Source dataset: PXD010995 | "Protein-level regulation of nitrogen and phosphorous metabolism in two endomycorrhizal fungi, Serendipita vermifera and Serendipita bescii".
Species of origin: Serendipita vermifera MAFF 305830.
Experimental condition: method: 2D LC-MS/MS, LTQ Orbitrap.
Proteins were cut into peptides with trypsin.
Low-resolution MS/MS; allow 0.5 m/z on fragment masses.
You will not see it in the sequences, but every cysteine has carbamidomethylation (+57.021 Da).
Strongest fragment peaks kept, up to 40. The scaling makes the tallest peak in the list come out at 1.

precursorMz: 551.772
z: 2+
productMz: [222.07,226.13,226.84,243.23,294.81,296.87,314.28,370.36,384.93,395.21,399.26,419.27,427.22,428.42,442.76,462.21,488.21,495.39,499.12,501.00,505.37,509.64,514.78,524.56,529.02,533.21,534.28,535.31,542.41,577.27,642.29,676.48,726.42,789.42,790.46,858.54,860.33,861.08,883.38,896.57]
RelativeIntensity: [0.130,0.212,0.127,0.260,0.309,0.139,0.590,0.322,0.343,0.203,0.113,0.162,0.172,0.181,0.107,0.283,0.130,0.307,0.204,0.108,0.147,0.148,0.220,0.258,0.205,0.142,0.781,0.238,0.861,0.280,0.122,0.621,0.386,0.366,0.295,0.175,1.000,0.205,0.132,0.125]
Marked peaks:
- 860.33: y(8)
- 542.41: prec-H2O^2
- 676.48: y(6)
- 314.28: b(3)
- 789.42: y(7)
- 462.21: y(4)
- 577.27: y(5)
- 243.23: b(2)
- 226.13: b(2)-NH3
- 395.21: y(7)^2
- 427.22: b(4)
- 399.26: a(4)
Candidate: NQAIVDDAEK
Match confidence: 99%
Formula: C45H75N13O19 | Intensity explained: 45% | Bond coverage: 5 of 9 | Source protein: ATP synthase subunit d, mitochondrial (M408DRAFT_25528, A0A0C2XAV4) | Position in protein: 65-74 | Species: Serendipita vermifera | Order taken from the database: N1-Q2, D7-K10